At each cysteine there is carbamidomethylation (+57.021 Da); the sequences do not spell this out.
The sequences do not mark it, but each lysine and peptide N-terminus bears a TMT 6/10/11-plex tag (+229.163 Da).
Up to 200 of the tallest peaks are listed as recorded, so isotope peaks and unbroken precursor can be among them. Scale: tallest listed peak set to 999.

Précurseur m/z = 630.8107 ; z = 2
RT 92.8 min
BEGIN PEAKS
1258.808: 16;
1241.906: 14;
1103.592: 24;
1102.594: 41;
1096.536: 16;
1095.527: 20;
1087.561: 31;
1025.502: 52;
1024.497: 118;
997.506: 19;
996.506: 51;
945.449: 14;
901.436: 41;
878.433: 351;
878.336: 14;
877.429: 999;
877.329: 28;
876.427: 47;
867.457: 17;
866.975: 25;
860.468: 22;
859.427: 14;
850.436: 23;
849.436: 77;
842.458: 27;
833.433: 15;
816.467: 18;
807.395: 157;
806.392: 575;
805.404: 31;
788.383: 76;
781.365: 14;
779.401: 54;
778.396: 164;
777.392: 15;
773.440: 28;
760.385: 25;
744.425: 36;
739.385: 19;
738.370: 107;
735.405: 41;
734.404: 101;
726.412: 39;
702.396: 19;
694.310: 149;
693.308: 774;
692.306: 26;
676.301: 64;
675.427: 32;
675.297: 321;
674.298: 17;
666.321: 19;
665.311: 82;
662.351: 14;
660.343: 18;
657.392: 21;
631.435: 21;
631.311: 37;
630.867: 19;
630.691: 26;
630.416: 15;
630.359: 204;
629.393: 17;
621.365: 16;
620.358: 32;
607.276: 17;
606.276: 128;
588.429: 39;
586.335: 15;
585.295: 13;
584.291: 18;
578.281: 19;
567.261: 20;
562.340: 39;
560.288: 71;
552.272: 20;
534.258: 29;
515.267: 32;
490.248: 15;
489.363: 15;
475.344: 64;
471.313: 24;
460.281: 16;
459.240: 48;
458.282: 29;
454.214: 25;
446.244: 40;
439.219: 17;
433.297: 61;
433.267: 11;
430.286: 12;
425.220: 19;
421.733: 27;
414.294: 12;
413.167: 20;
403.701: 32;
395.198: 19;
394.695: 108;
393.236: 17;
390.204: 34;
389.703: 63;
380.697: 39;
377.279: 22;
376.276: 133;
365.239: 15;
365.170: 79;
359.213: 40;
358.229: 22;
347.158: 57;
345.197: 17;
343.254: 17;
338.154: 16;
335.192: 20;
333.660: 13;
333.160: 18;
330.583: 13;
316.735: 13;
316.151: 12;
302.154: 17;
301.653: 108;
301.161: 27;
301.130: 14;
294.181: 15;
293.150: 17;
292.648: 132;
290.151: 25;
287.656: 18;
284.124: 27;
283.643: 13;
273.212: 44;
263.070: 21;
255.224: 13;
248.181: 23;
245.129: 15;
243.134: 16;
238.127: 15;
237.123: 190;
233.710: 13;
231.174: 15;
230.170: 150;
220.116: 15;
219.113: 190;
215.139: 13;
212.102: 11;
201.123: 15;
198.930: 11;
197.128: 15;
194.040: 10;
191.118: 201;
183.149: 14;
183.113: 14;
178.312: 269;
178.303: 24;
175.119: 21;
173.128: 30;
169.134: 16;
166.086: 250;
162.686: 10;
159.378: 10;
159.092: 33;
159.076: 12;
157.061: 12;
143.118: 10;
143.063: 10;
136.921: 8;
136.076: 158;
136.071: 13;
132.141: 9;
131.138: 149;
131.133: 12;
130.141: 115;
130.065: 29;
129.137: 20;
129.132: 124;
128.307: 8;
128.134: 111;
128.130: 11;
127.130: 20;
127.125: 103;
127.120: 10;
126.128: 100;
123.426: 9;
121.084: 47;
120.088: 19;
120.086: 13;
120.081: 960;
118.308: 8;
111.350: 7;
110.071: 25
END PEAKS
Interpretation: ESCSIAFAF (99%)
Calculated mass: 1259.6059 Da
Backbone bonds with an ion: 8 of 8
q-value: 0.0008
Precursor neutral mass: 1259.607 Da
Cleavage: one end was not made by the enzyme
Order taken from the database: none
Fragment matches: 877.429 b6, 120.081 immonium F, 693.308 b4, 806.392 b5, 878.433 b6 isotope, 675.297 b4-H2O, 166.086 y1, 237.123 y2, 219.113 y2-H2O, 778.396 a5, 807.395 b5 isotope, 230.170 whole tag, 694.310 b4 isotope, 131.138 tag reporter, 606.276 b3, 129.132 tag reporter, 1024.497 b7, 130.141 tag reporter, 128.134 tag reporter, 127.125 tag reporter, 126.128 tag reporter, 665.311 a4, 849.436 a6, 788.383 b5-H2O, 676.301 b4-H2O isotope, 779.401 a5 isotope, 1025.502 b7 isotope, 996.506 a7, 121.084 immonium F isotope, 446.244 b2, 359.213 b1, 173.128 internal SI-CO, 290.151 internal AFA, 850.436 a6 isotope, 129.137 tag reporter, 127.130 tag reporter, 1095.527 b8, 578.281 a3, 997.506 a7 isotope, 607.276 b3 isotope, 1096.536 b8 isotope, 238.127 y2 isotope, 201.123 internal SI, 220.116 y2-H2O isotope, 231.174 whole tag isotope, 183.113 internal SI-H2O, 859.427 b6-H2O, 131.133 tag reporter, 128.130 tag reporter, 127.120 tag reporter, 132.141 tag reporter isotope

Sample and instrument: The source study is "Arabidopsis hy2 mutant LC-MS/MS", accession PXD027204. The sample comes from Arabidopsis thaliana. The sample: strain: Col-4; material: seedlings; genotype: wild type; medium: half-strength Murashige and Skoog, 1% sucrose, agar; fraction: 5. Peptides were produced with trypsin as the protease. How were the spectra acquired? On Orbitrap Fusion Lumos, using HCD.